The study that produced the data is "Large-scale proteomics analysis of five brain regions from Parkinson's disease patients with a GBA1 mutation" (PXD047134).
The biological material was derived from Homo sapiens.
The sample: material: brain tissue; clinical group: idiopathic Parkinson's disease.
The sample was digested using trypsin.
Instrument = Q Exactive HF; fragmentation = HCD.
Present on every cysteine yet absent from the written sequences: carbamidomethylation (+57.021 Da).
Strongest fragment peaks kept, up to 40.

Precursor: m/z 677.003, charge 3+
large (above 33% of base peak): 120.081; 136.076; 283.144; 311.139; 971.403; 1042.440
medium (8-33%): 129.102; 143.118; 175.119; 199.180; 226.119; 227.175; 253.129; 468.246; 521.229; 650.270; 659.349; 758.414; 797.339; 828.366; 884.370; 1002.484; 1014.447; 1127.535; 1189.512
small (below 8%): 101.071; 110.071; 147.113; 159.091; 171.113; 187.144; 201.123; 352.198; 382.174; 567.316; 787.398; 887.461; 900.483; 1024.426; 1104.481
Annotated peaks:
147.11  y1 +K
468.25  y4 +SAY
567.32  y5 +V
787.40  y7 +GY
1104.48  y10 +DDS
171.11  b2 +GI
129.10  y1-18
143.12  a2
101.07  Q immonium
136.08  Y immonium
Shortlist:
1) GIAGR[+0.9840]QDILDDSGYVSAYK | 0.60
2) GIAGRQ[+0.9840]DILDDSGYVSAYK | 0.15
The fragments leave the site open.
Measured neutral mass: 2027.987 Da